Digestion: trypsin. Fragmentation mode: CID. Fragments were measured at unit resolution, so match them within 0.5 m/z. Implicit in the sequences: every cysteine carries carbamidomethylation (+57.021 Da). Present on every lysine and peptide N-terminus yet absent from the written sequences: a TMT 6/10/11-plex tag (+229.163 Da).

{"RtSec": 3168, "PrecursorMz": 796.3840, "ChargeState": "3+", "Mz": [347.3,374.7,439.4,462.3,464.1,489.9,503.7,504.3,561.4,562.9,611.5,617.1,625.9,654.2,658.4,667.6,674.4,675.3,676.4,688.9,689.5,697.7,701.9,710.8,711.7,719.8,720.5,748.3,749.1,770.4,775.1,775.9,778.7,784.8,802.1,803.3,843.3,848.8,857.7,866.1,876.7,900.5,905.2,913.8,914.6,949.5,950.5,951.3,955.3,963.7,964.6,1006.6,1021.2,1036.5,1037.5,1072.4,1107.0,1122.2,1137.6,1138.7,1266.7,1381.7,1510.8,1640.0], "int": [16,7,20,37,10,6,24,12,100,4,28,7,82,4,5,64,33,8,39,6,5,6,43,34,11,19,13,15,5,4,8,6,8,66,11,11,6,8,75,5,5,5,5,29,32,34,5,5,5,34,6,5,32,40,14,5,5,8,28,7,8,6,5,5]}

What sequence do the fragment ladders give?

Precursor (3+) at m/z 796.3840: neutral mass 2386.130 Da.

From the C-terminus, the y series, with water plus one proton (19.018) as its origin:
y(n) 347.3: +328.3 = a gap (residues unknown)
y(n) 462.3: +115.0 = D
y(n) 561.4: +99.1 = V
y(n) 674.4: +113.0 = L/I
y(n) 949.5: +275.1 = a gap that may be C(+57.02) + D, or F + Q, or M(+15.99) + Q (this step gives no order)
y(n) 1036.5: +87.0 = S
y(n) 1137.6: +101.1 = T
y(n) 1266.7: +129.1 = E
y(n) 1381.7: +115.0 = D
y(n) 1510.8: +129.1 = E
Remaining mass between the last y ion and MH+: 876.3 = a gap (residues unknown)

Reading the b ions from the N-terminus, with a proton (1.007) as the start:
b2 464.1: +463.1 = a gap that may be A + Y, or F + S, or H + P, or M(+15.99) + S, after taking off the terminal +229.16 (this step gives no order)
b3 611.5: +147.4 = F
b4 748.3: +136.8 = H
b6 1006.6: +258.3 = possibly E + E

Between the cleavages of b 748.3 and y 1510.8, by the precursor mass: 129.0 = E

The steps fix [gap 463.1]FHEEDETS[gap 275.1]LVD[gap 328.3], where a mass stands for residues that they leave open. L stands for leucine or isoleucine, which have the same mass.

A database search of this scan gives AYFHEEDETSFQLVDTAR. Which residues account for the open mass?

Gap 463.1 -> [+229.1629]-AY (463.263)
Gap 275.1 -> FQ (275.127)
Gap 328.3 -> TAR (328.186)
Its calculated mass is 2386.128 Da, and the precursor gives 2386.130.

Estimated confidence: firm
Marked peaks: 561.4 is y5 | 625.9 is b8++ | 857.7 is b12++ | 667.6 is b9-H2O++ | 1036.5 is y9 | 676.4 is b9++ | 462.3 is y4 | 710.8 is b10-H2O++ | 949.5 is y8 | 963.7 is b14++ | 674.4 is y6 | 1021.2 is b15++ | 913.8 is b13++ | 1137.6 is y10 | 611.5 is b3 | 503.7 is b6++ | 439.4 is b5++ | 719.8 is b10++ | 347.3 is y3 | 748.3 is b4 | 1037.5 is y9 iso1 | 464.1 is b2 | 675.3 is y6 iso1 | 1266.7 is y11 | 1138.7 is y10 iso1 | 374.7 is b4++ | 1381.7 is y12 | 950.5 is y8 iso1 | 1510.8 is y13 | 1107.0 is b17++ | 749.1 is b4 iso1 | 1006.6 is b6